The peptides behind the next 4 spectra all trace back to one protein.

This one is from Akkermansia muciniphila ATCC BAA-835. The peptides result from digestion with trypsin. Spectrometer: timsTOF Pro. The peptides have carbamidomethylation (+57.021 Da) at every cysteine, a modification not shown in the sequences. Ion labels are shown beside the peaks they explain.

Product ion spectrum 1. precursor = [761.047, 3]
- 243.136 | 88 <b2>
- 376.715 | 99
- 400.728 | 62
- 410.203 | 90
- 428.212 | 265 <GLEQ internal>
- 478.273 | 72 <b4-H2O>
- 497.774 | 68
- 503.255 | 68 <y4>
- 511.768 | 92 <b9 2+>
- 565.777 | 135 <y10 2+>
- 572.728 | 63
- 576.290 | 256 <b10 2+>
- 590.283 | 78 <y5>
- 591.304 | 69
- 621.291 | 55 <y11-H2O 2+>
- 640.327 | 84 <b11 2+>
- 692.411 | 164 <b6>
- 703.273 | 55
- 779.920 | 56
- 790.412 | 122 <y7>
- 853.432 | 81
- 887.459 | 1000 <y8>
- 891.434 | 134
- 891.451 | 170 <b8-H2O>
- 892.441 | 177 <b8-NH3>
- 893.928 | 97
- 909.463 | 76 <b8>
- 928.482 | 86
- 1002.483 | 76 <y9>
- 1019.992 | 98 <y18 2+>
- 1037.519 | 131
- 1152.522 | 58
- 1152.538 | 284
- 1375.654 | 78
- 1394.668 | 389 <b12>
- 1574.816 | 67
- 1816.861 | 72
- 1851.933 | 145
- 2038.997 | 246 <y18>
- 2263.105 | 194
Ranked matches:
1) ELPRPVCGLEQDPSLSLYAH 99%

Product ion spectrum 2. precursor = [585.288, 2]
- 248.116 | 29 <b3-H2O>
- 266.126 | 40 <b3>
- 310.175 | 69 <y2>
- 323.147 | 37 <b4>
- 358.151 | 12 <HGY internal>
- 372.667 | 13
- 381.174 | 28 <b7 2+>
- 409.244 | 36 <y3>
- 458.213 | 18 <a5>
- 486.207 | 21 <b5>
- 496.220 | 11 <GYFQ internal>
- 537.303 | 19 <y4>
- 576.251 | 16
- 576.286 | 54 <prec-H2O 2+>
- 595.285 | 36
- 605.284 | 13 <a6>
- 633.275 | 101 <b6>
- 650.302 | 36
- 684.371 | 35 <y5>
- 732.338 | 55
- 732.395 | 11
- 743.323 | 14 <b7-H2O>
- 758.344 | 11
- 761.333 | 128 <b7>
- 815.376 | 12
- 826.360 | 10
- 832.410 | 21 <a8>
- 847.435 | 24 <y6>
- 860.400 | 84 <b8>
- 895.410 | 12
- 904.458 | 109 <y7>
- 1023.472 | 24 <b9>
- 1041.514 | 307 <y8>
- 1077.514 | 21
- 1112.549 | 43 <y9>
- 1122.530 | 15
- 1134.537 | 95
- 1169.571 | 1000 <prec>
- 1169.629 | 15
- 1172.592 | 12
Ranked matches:
1) GAHGYFQVYK 99%

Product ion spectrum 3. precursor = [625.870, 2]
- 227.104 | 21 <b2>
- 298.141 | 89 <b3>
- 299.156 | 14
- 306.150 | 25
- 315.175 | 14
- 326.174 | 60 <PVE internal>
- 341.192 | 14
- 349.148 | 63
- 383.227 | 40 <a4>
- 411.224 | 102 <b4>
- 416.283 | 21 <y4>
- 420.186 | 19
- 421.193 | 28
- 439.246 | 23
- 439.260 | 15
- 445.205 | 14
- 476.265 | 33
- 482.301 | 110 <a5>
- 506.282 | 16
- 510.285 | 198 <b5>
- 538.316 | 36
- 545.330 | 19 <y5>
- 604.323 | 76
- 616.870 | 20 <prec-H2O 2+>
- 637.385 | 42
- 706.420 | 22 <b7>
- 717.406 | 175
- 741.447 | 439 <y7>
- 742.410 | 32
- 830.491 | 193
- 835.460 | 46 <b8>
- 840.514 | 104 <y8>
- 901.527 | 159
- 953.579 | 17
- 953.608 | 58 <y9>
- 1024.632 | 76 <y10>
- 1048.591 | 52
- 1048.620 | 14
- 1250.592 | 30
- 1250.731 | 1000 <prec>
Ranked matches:
1) PEALVPVEIVGK 99%

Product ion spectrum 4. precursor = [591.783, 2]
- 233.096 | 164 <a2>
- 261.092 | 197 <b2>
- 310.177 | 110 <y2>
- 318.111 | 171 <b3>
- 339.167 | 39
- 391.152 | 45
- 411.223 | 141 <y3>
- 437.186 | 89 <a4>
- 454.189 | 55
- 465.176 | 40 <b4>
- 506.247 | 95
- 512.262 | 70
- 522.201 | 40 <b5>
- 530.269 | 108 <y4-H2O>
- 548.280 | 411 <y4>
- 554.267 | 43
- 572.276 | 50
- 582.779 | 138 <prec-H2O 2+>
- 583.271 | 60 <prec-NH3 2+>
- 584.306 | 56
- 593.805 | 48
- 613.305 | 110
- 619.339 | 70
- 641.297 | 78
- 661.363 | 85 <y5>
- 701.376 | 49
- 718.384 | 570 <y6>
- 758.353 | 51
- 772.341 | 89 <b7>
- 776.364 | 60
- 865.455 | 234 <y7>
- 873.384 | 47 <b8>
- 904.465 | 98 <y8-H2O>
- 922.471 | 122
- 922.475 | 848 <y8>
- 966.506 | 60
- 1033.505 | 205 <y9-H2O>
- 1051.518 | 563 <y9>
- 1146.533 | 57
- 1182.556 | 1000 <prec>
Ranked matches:
1) MEGFGIHTYK 99%

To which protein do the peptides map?
Catalase (Amuc_2070, B2UPA8).

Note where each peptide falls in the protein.
GAHGYFQVYK (131-140), MEGFGIHTYK (267-276), PEALVPVEIVGK (359-370), ELPRPVCGLEQDPSLSLYAH (570-589).

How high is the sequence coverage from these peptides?
Coverage = 52/751 residues = 7%.